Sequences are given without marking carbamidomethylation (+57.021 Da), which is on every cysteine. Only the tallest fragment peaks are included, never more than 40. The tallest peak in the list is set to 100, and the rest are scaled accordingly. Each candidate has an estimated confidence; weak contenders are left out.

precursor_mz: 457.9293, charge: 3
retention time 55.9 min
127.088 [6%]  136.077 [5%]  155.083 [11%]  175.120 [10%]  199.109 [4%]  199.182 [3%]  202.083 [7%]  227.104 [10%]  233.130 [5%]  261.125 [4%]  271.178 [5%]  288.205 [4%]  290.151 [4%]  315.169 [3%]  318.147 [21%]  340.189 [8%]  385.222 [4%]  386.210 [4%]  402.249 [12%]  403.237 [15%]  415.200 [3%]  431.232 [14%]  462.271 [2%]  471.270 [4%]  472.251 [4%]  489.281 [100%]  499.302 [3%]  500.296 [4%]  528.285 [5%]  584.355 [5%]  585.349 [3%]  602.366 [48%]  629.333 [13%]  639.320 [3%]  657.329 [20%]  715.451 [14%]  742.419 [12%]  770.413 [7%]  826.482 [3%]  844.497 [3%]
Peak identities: a2 127.088, imm Y 136.077, b2 155.083, y1 175.120, int(PE-CO) 199.109, int(SN) 202.083, int(PE) 227.104, int(PY-CO) 233.130, int(PY) 261.125, y2-NH3 271.178, y2 288.205, a3 290.151, int(LSN) 315.169, b3 318.147, int(LPE) 340.189, y3-NH3 385.222, y3 402.249, a4 403.237, b4 431.232, y8-H2O^2+ 462.271, y4-H2O 471.270, y4-NH3 472.251, y4 489.281, b5 528.285, y5-H2O 584.355, y5 602.366, a6 629.333, b6-H2O 639.320, b6 657.329, y6 715.451, a7 742.419, b7 770.413, y7-H2O 826.482, y7 844.497
Peptide matches:
- GPYLPELLSNIR	very strong
PTMs: none
Molecular formula: C63H102N16O18
Calculated monoisotopic mass: 1370.7558 Da
Error: +7.5 ppm
Intensity explained: 96%
Cleavages seen: 10 of 11
Species: Homo sapiens
Observed mass: 1370.766 Da

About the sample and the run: The sample material stems from Homo sapiens. Protease for the digest: trypsin. The method of fragmentation was HCD.